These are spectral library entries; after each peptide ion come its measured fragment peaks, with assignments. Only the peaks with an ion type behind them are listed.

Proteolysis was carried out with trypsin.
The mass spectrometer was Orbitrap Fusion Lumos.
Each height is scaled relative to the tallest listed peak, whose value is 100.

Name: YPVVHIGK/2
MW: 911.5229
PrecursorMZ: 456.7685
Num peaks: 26
110.071 6 Imm-H
129.102 11 y1-H2O
130.086 3 y1-NH3
136.075 64 Imm-Y
147.112 9 y1
169.133 20 int(PV-CO)
171.112 6 int(IG)
186.123 5 y2-H2O
197.128 10 int(PV)
204.133 13 y2
233.127 13 a2
237.134 5 int(VH)
251.150 9 int(HI)
261.122 6 b2
317.219 10 y3
336.201 13 int(VVH)
350.220 7 int(VHI)
433.253 15 int(PVVH)
448.254 3 p-NH3 2+
449.288 5 int(VVHI)
454.278 21 y4
546.339 9 int(PVVHI)
553.345 36 y5
603.356 5 int(PVVHIG)
652.413 43 y6
749.464 100 y7
ID confidence: near certain, 99%

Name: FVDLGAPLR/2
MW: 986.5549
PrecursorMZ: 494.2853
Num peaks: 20
120.081 50 Imm-F
158.092 1 y1-NH3
175.119 8 y1
201.122 3 int(DL-CO)
211.143 2 int(PL)
215.102 1 int(VD)
219.149 59 a2
229.118 1 int(DL)
247.144 12 b2
286.139 2 int(DLG)
362.170 21 b3
368.228 13 y3-NH3
385.255 9 y3
456.291 6 y4
513.313 44 y5
626.397 33 y6
723.409 1 y7-H2O
724.398 3 y7-NH3
741.424 100 y7
840.492 8 y8
ID confidence: near certain, 99%